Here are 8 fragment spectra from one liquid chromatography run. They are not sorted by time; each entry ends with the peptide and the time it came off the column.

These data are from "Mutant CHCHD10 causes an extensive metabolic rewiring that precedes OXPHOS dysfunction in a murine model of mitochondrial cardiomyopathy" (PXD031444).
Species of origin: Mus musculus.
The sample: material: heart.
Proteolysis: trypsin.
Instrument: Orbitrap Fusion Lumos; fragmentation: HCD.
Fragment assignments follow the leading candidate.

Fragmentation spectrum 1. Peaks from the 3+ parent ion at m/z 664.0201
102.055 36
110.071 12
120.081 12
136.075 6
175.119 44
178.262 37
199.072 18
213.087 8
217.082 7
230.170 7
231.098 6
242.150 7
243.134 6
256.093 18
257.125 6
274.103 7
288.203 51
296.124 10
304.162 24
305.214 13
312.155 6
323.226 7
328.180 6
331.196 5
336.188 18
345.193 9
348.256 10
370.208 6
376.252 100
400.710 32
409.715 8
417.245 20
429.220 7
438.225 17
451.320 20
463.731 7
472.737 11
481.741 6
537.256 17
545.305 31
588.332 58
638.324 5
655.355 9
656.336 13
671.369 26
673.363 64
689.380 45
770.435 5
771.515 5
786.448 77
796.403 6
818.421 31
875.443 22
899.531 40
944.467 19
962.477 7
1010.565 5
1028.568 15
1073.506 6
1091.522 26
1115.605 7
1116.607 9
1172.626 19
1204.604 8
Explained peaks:
* 175.12 = y1+
* 304.16 = y2+
* 417.25 = y3+
* 545.31 = y4+
* 673.36 = y5+
* 786.45 = y6+
* 899.53 = y7+
* 1028.57 = y8+
* 1115.61 = y9+
* 1172.63 = y10+
* 376.25 = b1+
* 588.33 = b3+
* 689.38 = b4+
* 818.42 = b5+
* 875.44 = b6+
* 962.48 = b7+
* 1091.52 = b8+
* 1204.60 = b9+
* 655.36 = y5-H2O+
* 656.34 = y5-NH3+
* 328.18 = y5-H2O++
* 1010.57 = y8-H2O+
* 671.37 = b4-H2O+
* 944.47 = b7-H2O+
* 1073.51 = b8-H2O+
* 348.26 = a1+
* 199.07 = internal DT-H2O
* 213.09 = internal PD
* 217.08 = internal DT
* 231.10 = internal TE
* 242.15 = internal LQ
* 243.13 = internal EL
* 256.09 = internal EGS-H2O
* 257.13 = internal QQ
* 274.10 = internal EGS
* 370.21 = internal LQQ
* 102.06 = imm(E)
* 305.21 = cleaved tag
* 1116.61 = y9+ 13C
Proposed peptides:
1. (tmtpro)-APDTEGSELLQQLER (secure)
RT: 74.2 min

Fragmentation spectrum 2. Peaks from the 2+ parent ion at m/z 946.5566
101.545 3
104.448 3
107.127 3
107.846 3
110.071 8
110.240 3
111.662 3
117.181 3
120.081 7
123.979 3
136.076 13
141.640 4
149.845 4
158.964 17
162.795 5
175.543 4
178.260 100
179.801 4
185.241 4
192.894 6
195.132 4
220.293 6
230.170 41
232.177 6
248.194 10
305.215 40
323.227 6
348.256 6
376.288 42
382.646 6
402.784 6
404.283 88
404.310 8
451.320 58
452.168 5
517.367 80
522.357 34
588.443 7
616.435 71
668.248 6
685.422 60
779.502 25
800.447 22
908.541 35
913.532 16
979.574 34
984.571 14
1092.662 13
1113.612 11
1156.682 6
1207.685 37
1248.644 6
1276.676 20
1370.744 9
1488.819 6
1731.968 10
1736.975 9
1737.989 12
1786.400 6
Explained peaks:
* 451.32 = y1+
* 522.36 = y2+
* 685.42 = y3+
* 800.45 = y4+
* 913.53 = y5+
* 984.57 = y6+
* 1113.61 = y7+
* 1276.68 = y8+
* 1488.82 = y10+
* 404.28 = b1+
* 517.37 = b2+
* 616.44 = b3+
* 779.50 = b4+
* 908.54 = b5+
* 979.57 = b6+
* 1092.66 = b7+
* 1207.69 = b8+
* 1370.74 = b9+
* 376.29 = a1+
* 588.44 = a3+
* 136.08 = imm(Y)
* 305.22 = cleaved tag
Proposed peptides:
1. (tmtpro)-VLVYEALDYAK(tmtpro) (secure)
RT: 92.5 min

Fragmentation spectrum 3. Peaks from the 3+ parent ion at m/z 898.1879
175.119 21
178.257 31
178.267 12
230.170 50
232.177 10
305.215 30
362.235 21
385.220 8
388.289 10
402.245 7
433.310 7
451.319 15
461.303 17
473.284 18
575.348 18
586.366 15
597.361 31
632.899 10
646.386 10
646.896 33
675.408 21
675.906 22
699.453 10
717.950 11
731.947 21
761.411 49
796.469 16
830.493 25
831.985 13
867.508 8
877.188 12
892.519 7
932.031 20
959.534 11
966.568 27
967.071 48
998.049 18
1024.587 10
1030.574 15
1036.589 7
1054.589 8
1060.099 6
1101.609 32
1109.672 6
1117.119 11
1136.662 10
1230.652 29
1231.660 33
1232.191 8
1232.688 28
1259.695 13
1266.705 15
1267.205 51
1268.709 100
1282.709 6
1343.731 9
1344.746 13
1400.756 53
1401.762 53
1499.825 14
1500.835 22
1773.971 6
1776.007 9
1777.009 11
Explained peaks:
* 175.12 = y1+
* 402.25 = y3+
* 473.28 = y4+
* 586.37 = y5+
* 699.45 = y6+
* 830.49 = y7+
* 959.53 = y8+
* 1030.57 = y9+
* 1101.61 = y10+
* 1230.65 = y11+
* 1343.73 = y12+
* 1400.76 = y13+
* 1499.83 = y14+
* 966.57 = y15++
* 362.24 = b1+
* 461.30 = b2+
* 575.35 = b3+
* 646.39 = b4+
* 761.41 = b5+
* 597.36 = b6++
* 646.90 = b7++
* 675.41 = b8++
* 731.95 = b9++
* 796.47 = b10++
* 831.99 = b11++
* 867.51 = b12++
* 932.03 = b13++
* 385.22 = y3-NH3+
* 433.31 = a2+
* 305.22 = cleaved tag
* 675.91 = b8++ 13C
* 967.07 = y15++ 13C
* 1231.66 = y11+ 13C
* 1401.76 = y13+ 13C
* 1500.84 = y14+ 13C
Proposed peptides:
1. (tmtpro)-GVNADK(tmtpro)VGIEAAEMLLANLR (secure)
RT: 119.2 min

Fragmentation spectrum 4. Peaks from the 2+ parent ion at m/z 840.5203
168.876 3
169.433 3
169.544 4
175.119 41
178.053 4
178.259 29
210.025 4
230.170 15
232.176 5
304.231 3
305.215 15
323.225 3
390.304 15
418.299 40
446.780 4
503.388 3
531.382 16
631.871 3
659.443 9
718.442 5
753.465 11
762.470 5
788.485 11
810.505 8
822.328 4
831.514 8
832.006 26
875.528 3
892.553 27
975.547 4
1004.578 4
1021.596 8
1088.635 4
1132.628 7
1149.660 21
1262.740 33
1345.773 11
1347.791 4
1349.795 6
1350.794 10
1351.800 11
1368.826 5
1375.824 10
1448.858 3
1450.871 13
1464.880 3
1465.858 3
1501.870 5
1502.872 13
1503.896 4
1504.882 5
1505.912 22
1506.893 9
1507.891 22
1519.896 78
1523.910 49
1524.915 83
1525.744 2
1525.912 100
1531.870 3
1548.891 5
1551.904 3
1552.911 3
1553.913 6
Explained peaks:
* 175.12 = y1+
* 892.55 = y5+
* 446.78 = y5++
* 1021.60 = y6+
* 1149.66 = y7+
* 1262.74 = y8+
* 631.87 = y8++
* 418.30 = b1+
* 531.38 = b2+
* 659.44 = b3+
* 788.49 = b4+
* 1505.91 = b8+
* 753.47 = b8++
* 875.53 = y5-NH3+
* 1004.58 = y6-NH3+
* 1132.63 = y7-NH3+
* 390.30 = a1+
* 503.39 = a2+
* 831.51 = p-H2O++
* 832.01 = p-NH3++
* 718.44 = internal GK(tmtpro)LD
* 305.22 = cleaved tag
Proposed peptides:
1. (tmtpro)-LIQEGK(tmtpro)LDR (secure)
RT: 44.1 min

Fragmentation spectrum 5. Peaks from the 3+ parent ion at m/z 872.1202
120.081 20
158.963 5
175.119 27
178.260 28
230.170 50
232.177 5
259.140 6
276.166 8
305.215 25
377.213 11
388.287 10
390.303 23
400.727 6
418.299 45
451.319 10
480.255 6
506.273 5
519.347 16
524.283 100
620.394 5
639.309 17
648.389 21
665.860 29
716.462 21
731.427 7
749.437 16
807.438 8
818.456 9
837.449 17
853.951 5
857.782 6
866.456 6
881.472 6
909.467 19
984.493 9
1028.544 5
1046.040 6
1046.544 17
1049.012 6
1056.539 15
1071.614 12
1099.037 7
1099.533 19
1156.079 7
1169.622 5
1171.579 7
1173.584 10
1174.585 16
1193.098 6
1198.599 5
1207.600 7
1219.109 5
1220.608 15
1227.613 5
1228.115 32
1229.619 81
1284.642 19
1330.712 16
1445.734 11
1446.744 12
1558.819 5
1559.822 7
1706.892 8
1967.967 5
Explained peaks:
* 175.12 = y1+
* 276.17 = y2+
* 377.21 = y3+
* 524.28 = y4+
* 639.31 = y5+
* 1071.61 = y6+
* 1330.71 = y8+
* 665.86 = y8++
* 1445.73 = y9+
* 1558.82 = y10+
* 1099.04 = y15++
* 418.30 = b1+
* 519.35 = b2+
* 648.39 = b3+
* 749.44 = b4+
* 909.47 = b5+
* 1056.54 = b6+
* 1169.62 = b7+
* 1284.64 = b8+
* 1046.04 = b12++
* 259.14 = y2-NH3+
* 506.27 = y4-H2O+
* 731.43 = b4-H2O+
* 390.30 = a1+
* 620.39 = a3+
* 881.47 = a5+
* 1028.54 = a6+
* 807.44 = internal DC(cam)VK(tmtpro)
* 120.08 = imm(F)
* 305.22 = cleaved tag
* 1446.74 = y9+ 13C
* 1559.82 = y10+ 13C
Proposed peptides:
1. (tmtpro)-LTETC(cam)FLDC(cam)VK(tmtpro)DFTTR (secure)
RT: 92.9 min

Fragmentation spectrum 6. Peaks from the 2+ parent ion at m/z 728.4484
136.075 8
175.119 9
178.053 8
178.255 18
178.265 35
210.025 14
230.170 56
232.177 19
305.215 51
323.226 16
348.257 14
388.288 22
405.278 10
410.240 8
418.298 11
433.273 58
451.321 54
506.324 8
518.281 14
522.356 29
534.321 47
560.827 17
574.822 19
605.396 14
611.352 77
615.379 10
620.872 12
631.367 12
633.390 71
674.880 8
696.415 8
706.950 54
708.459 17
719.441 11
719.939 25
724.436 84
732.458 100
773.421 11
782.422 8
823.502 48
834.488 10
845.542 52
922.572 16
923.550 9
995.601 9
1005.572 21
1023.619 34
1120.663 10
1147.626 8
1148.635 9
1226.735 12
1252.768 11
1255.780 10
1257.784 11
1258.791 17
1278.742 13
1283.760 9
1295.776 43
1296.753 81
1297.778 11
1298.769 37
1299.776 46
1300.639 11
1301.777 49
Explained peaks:
* 451.32 = y1+
* 611.35 = y2+
* 724.44 = y3+
* 823.50 = y4+
* 922.57 = y5+
* 1023.62 = y6+
* 433.27 = b1+
* 534.32 = b2+
* 633.39 = b3+
* 732.46 = b4+
* 845.54 = b5+
* 1005.57 = b6+
* 615.38 = b3-H2O+
* 405.28 = a1+
* 506.32 = a2+
* 605.40 = a3+
* 719.44 = p-H2O++
* 719.94 = p-NH3++
* 305.22 = cleaved tag
Proposed peptides:
1. (tmtpro)-QTVVIC(cam)K(tmtpro) (secure)
RT: 43.2 min

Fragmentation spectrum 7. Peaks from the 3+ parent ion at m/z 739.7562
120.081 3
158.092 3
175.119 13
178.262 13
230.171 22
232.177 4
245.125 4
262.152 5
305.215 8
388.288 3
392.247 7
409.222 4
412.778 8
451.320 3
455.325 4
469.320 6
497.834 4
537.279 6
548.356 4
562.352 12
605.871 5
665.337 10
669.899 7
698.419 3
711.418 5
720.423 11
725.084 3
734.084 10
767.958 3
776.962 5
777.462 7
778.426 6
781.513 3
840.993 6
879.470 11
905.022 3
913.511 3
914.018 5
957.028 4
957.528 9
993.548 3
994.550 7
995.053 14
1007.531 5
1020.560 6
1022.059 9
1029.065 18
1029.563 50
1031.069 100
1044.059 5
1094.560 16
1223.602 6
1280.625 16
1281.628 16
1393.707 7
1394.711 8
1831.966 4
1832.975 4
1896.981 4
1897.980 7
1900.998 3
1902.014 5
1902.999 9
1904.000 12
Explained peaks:
* 175.12 = y1+
* 262.15 = y2+
* 409.22 = y3+
* 537.28 = y4+
* 665.34 = y5+
* 778.43 = y6+
* 879.47 = y7+
* 1007.53 = y8+
* 1094.56 = y9+
* 1223.60 = y10+
* 1280.63 = y11+
* 1393.71 = y12+
* 913.51 = y13++
* 392.25 = b1+
* 412.78 = b2++
* 469.32 = b3++
* 497.83 = b4++
* 562.35 = b5++
* 605.87 = b6++
* 669.90 = b7++
* 720.42 = b8++
* 776.96 = b9++
* 840.99 = b10++
* 905.02 = b11++
* 158.09 = y1-NH3+
* 245.13 = y2-NH3+
* 711.42 = b8-H2O++
* 767.96 = b9-H2O++
* 734.08 = p-NH3+++
* 120.08 = imm(F)
* 305.22 = cleaved tag
* 777.46 = b9++ 13C
* 914.02 = y13++ 13C
* 1281.63 = y11+ 13C
* 1394.71 = y12+ 13C
Proposed peptides:
1. (tmtpro)-SK(tmtpro)LGESQTLQQFSR (secure)
RT: 47.7 min

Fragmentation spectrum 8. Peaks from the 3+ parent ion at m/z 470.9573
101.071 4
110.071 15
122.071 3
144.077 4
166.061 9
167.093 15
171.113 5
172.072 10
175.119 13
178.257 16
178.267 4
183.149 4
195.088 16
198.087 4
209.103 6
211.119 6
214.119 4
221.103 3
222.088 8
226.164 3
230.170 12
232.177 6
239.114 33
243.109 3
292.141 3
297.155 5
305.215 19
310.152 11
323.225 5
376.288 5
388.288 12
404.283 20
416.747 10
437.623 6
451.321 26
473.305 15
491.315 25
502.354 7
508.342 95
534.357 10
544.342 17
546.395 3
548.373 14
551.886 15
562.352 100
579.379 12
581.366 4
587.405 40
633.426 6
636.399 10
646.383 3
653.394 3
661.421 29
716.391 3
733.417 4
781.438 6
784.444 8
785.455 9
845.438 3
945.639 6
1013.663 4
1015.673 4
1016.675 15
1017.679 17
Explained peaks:
* 451.32 = y1+
* 226.16 = y1++
* 508.34 = y2+
* 579.38 = y3+
* 636.40 = y4+
* 404.28 = b1+
* 491.32 = b2+
* 562.35 = b3+
* 661.42 = b4+
* 733.42 = y5-NH3+
* 416.75 = y6-NH3++
* 473.31 = b2-H2O+
* 544.34 = b3-H2O+
* 376.29 = a1+
* 534.36 = a3+
* 633.43 = a4+
* 144.08 = internal NG-CO
* 171.11 = internal AV
* 172.07 = internal NG
* 214.12 = internal VN
* 243.11 = internal NGA
* 305.22 = cleaved tag
Proposed peptides:
1. (tmtpro)-VSAVNGAGK(tmtpro) (secure)
RT: 29.5 min